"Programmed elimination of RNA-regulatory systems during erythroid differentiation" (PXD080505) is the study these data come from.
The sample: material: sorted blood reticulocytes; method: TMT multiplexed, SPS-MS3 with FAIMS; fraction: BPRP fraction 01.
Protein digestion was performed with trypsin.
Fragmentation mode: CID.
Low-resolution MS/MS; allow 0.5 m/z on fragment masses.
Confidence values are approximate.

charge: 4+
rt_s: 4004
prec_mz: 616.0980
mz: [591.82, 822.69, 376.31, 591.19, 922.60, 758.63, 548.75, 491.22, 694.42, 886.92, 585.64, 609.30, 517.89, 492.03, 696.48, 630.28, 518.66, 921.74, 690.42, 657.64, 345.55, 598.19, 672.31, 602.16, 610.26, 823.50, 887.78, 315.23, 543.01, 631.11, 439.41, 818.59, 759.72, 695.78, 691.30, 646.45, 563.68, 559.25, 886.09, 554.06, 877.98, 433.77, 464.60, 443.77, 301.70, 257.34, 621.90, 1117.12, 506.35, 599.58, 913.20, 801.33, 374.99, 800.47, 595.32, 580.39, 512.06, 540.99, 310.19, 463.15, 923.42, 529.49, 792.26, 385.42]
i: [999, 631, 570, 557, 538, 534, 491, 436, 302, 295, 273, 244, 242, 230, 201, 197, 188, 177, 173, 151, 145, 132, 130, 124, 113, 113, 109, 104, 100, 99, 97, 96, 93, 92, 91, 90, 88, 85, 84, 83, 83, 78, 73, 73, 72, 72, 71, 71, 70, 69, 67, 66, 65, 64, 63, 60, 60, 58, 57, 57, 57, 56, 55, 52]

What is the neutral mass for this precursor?
Neutral mass: 2460.363 Da; formula: (m/z − 1.00728) × 4.

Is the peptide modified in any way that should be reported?
Yes. Modification list: a TMT 6/10/11-plex tag on the N-terminus and a TMT 6/10/11-plex tag on K16.

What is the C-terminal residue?
It is lysine (K).

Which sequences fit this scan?
[+229.1629]-LFQFLRPQQQQQAQDK[+229.1629]
Certainty: high, 99%

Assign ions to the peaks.
mz,ion
822.69,b11^2+
376.31,y1
922.60,y13^2+
758.63,b10^2+
491.22,y2
694.42,b9^2+
886.92,b12^2+
517.89,b6^2+
630.28,b8^2+
690.42,y4
672.31,y4-H2O
602.16,y8^2+
315.23,a1
818.59,y5
691.30,y4 isotope
913.20,b13-H2O^2+
800.47,y5-H2O

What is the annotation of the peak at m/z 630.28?
The signal at m/z 630.28 is annotated b8^2+: the first 8 residues (LFQFLRPQ), charge 2+.